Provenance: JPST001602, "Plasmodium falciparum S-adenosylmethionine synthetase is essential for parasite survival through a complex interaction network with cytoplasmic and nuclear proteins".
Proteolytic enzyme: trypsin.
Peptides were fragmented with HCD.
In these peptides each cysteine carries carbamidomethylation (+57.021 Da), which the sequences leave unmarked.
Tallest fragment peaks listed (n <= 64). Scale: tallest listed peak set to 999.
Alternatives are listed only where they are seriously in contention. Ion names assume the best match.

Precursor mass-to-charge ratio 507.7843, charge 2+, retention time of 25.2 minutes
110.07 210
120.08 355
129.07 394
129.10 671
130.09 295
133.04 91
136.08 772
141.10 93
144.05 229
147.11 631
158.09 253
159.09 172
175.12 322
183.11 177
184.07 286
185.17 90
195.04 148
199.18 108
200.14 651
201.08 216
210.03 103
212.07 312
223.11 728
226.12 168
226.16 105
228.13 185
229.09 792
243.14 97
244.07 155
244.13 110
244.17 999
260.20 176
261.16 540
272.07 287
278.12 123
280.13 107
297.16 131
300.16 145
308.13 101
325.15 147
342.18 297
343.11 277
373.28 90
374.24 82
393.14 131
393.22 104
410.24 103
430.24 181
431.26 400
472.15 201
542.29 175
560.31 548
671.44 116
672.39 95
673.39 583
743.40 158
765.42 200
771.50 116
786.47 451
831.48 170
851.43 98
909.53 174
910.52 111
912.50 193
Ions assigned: {"229.09": "b2", "129.10": "y1-H2O", "147.11": "y1", "673.39": "y6", "560.31": "y5", "261.16": "y2", "786.47": "y7", "431.26": "y4", "212.07": "b2-NH3", "342.18": "b3", "130.09": "y1-NH3", "542.29": "y5-H2O", "325.15": "b3-NH3", "300.16": "internal LEG", "244.13": "y2-NH3", "851.43": "b8-NH3", "374.24": "y3"}
Putative peptide: NNLLEGINK (0.99)
Mods: none; Chemical formula: C43H75N13O15; Calculated mass: 1013.5506 Da; Cleavages seen: 7 of 8; Observed mass: 1013.554 Da